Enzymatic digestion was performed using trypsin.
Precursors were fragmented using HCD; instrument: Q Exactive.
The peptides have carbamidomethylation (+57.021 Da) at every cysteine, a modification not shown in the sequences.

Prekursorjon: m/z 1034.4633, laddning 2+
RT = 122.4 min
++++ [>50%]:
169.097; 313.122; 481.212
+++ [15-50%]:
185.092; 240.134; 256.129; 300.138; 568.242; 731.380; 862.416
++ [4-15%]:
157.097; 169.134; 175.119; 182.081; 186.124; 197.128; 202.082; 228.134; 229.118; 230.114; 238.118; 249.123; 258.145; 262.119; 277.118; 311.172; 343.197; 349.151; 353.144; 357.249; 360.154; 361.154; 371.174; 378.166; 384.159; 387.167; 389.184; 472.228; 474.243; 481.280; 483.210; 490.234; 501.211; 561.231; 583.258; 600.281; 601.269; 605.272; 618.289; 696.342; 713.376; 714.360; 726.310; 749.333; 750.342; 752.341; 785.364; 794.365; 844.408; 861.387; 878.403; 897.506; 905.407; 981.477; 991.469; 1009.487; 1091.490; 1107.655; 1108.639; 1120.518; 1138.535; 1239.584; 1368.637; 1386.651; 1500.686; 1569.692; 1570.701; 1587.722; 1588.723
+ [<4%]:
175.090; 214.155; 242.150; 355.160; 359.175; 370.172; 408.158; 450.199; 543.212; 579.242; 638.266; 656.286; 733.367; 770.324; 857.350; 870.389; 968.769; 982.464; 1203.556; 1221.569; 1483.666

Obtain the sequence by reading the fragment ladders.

The neutral mass is 2066.912 Da for the 2+ precursor at m/z 1034.4633.

Stepping through the y ions from the C-terminus, beginning from water plus a proton (19.018):
y1 182.081: +163.063 = Y
y2 313.122: +131.041 = M
y3 384.159: +71.037 = A
y4 481.212: +97.053 = P
y5 568.242: +87.030 = S
From the last y ion to the intact peptide (MH+): 1499.68 = residues not identified by this step

Stepping through the b ions from the N-terminus, beginning from a proton (1.007):
b2 258.145: +257.138 = a gap that could be E + K, or R + T
b3 389.184: +131.039 = M
b4 490.234: +101.050 = T
b5 618.289: +128.055 = Q
b6 731.380: +113.091 = L/I
b7 862.416: +131.036 = M
b8 1009.487: +147.071 = F
b9 1138.535: +129.048 = E
b10 1239.584: +101.049 = T
b11 1386.651: +147.067 = F
b12 1500.686: +114.035 = N
b13 1587.722: +87.036 = S

What the steps support is <257.138>MTQLMFETFNSPAMY; they leave the rest open. Any L could be I.

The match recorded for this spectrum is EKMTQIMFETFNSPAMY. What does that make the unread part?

EK accounts for the 257.138 gap (calc. 257.138).
Whole peptide: calculated 2066.915 Da, measured 2066.912.

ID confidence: almost certain, 99%
Marked peaks: {"182.081": "y1", "313.122": "y2", "384.159": "y3", "481.212": "y4", "568.242": "y5", "258.145": "b2", "389.184": "b3", "490.234": "b4", "618.289": "b5", "731.380": "b6", "862.416": "b7", "1009.487": "b8", "1138.535": "b9", "1239.584": "b10", "1386.651": "b11", "1500.686": "b12", "1587.722": "b13", "794.365": "b13^2", "878.403": "b15^2", "240.134": "b2-H2O", "371.174": "b3-H2O", "472.228": "b4-H2O", "600.281": "b5-H2O", "601.269": "b5-NH3", "844.408": "b7-H2O", "991.469": "b8-H2O", "1120.518": "b9-H2O", "1221.569": "b10-H2O", "1368.637": "b11-H2O", "1483.666": "b12-NH3", "1570.701": "b13-NH3", "785.364": "b13-H2O^2", "157.097": "int(SP-CO)", "169.097": "int(PA)", "185.092": "int(SP)", "202.082": "int(NS)", "214.155": "int(QI-CO)", "230.114": "int(TQ)", "238.118": "int(SPA-H2O)", "242.150": "int(QI)", "249.123": "int(TF)", "256.129": "int(SPA)", "262.119": "int(FN)", "277.118": "int(FE)", "300.138": "int(PAM)", "343.197": "int(TQI)", "349.151": "int(FNS)", "360.154": "int(FET-H2O)", "361.154": "int(MTQ)", "370.172": "int(NSPA)", "378.166": "int(FET)", "408.158": "int(MFE)", "450.199": "int(TFNS)", "1588.723": "b13+i"}